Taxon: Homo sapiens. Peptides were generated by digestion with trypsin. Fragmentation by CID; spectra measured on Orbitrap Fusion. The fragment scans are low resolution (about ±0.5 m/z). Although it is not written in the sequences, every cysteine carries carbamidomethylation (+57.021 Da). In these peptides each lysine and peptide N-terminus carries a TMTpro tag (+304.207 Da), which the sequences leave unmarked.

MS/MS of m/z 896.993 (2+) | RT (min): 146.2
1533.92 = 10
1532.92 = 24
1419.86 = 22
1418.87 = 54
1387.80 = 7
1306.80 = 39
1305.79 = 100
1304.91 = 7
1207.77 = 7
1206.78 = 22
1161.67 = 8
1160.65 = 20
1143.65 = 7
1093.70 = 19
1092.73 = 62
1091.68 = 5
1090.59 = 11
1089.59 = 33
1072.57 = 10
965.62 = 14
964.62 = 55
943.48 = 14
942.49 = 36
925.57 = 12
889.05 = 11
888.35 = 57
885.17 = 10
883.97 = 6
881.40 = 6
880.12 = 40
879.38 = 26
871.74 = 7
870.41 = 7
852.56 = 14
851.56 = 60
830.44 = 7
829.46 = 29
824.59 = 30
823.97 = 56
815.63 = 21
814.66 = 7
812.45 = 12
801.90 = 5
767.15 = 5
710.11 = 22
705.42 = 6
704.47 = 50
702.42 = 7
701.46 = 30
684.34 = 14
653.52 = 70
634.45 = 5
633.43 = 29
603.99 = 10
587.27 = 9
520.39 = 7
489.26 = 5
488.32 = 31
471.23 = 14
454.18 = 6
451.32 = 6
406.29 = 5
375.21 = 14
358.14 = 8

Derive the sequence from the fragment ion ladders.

Given a precursor m/z of 896.993 and a charge of 2+, the neutral mass equals 1791.971 Da.

For the y series, read from the C-terminus and start from water plus a proton (19.018):
y? 375.21: +356.19 = unidentified residues
y? 488.32: +113.11 = L/I
y? 587.27: +98.95 = V
y? 701.46: +114.19 = N
y? 829.46: +128.00 = Q
y? 942.49: +113.03 = L/I
y? 1089.59: +147.10 = F
y? 1160.65: +71.06 = A
y? 1387.80: +227.15 = a gap that may be A + R, or L/I + N, or Q + V (this step gives no order)
Last y ion to whole peptide (MH+): 405.18 = T with the terminal +304.21

b ladder as read from the N-terminus, with a proton (1.007) as the base:
b1 406.29: +405.28 = T with the terminal +304.21
b2 520.39: +114.10 = N
b3 633.43: +113.04 = L/I
b4 704.47: +71.04 = A
b5 851.56: +147.09 = F
b6 964.62: +113.06 = L/I
b7 1092.73: +128.11 = Q
b8 1206.78: +114.05 = N
b9 1305.79: +99.01 = V
b10 1418.87: +113.08 = L/I
b11 1532.92: +114.05 = N
From the final b ion to the whole peptide (MH+ minus water): 242.05 = a gap that may be E + L/I, or N + Q (this step gives no order)

Partial sequence: TNLAFLQNVLN[242.05]. L stands for leucine or isoleucine, which have the same mass.

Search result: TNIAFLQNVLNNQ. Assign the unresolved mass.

242.05: NQ, 242.102 by calculation
The peptide's calculated mass is 1791.980 Da.

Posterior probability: 0.99
Annotation:
y3-NH3 358.14
y3 375.21
b1 406.29
y4-NH3 471.23
y4 488.32
y4 iso1 489.26
b2 520.39
y5 587.27
b3 633.43
b3 iso1 634.45
y6-NH3 684.34
y6 701.46
y6 iso1 702.42
b4 704.47
b4 iso1 705.42
y7-NH3 812.45
y7 829.46
y7 iso1 830.44
b5 851.56
b5 iso1 852.56
p-H2O 2+ 888.35
y8-NH3 925.57
y8 942.49
y8 iso1 943.48
b6 964.62
b6 iso1 965.62
y9-NH3 1072.57
y9 1089.59
y9 iso1 1090.59
b7 1092.73
b7 iso1 1093.70
y10-NH3 1143.65
y10 1160.65
y10 iso1 1161.67
b8 1206.78
b8 iso1 1207.77
b9 1305.79
b9 iso1 1306.80
y12 1387.80
b10 1418.87
b10 iso1 1419.86
b11 1532.92
b11 iso1 1533.92